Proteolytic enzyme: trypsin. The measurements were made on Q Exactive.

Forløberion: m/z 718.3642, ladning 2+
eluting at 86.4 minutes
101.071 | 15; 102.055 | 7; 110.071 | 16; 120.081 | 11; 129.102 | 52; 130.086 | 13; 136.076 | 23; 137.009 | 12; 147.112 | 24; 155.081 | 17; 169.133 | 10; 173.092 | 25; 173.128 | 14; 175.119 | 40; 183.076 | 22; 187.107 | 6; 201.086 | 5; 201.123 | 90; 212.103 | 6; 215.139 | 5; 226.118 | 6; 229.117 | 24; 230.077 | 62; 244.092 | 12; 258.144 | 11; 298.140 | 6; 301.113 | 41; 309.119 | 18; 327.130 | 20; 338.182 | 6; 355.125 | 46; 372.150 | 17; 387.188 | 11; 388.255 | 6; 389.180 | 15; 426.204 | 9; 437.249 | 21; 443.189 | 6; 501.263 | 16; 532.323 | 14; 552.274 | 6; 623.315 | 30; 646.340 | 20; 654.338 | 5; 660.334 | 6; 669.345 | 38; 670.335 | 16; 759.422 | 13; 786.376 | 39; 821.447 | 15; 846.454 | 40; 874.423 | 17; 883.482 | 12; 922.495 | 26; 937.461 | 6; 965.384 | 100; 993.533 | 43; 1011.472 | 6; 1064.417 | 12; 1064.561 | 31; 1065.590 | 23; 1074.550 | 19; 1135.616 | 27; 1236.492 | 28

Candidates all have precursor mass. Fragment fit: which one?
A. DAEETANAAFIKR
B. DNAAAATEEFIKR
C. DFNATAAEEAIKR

Choose B, DNAAAATEEFIKR. b and y ions matched in the spectrum: 1 for A, 10 for B and 1 for C.

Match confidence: 99%
Annotation: 175.12 -> y1 +R, 821.45 -> y6, 922.50 -> y7 +T, 993.53 -> y8 +A, 1064.56 -> y9 +A, 1135.62 -> y10 +A, 230.08 -> b2 +DN, 301.11 -> b3 +A, 372.15 -> b4 +A, 443.19 -> b5 +A, 355.13 -> b4-17, 102.06 -> imm. E, 120.08 -> imm. F